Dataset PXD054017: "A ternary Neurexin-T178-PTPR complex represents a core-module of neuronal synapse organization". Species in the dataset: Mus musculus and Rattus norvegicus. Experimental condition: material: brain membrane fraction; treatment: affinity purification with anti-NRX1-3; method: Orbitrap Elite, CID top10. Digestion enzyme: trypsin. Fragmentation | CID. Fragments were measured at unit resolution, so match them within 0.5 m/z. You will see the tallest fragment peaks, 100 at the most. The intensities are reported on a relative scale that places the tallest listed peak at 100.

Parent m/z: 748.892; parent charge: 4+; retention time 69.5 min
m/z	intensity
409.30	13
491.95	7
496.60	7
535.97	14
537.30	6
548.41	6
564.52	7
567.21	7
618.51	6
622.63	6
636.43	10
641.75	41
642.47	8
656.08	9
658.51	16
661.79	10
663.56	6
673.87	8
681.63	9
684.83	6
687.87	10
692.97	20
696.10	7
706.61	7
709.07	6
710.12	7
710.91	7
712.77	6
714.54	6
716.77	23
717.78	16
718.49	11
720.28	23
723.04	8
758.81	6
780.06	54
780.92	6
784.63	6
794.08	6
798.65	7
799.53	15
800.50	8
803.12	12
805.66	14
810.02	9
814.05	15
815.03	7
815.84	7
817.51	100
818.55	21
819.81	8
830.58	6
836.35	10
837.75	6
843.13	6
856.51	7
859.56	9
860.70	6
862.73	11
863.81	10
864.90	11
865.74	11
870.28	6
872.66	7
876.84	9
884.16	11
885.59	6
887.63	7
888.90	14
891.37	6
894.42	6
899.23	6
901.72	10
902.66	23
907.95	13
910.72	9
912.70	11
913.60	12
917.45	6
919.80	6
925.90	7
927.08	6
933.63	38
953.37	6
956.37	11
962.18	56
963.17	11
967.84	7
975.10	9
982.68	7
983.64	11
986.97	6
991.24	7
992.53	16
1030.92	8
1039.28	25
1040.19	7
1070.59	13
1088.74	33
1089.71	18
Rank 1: MNHRDPLQPLLENPPLGPGVPTAFEPR
Confidence: secure, 99%
Theoretical neutral mass: 2991.5389 Da
Share of listed intensity explained: 37%
Stretches of unproven order: M1-Q8, P9-L11, P14-L16, P18-G19, P21-A23, F24-R27
Annotated peaks: 409.30 = y7++ | 535.97 = y10++ | 548.41 = y4+ | 641.75 = b17+++ | 658.51 = b11++ | 723.04 = b12++ | 780.06 = b13++ | 817.51 = y7+ | 818.55 = y7+ isotope | 933.63 = b16++ | 962.18 = b17++ | 992.53 = b8+ | 1039.28 = b19++ | 1070.59 = y10+ | 1088.74 = b20++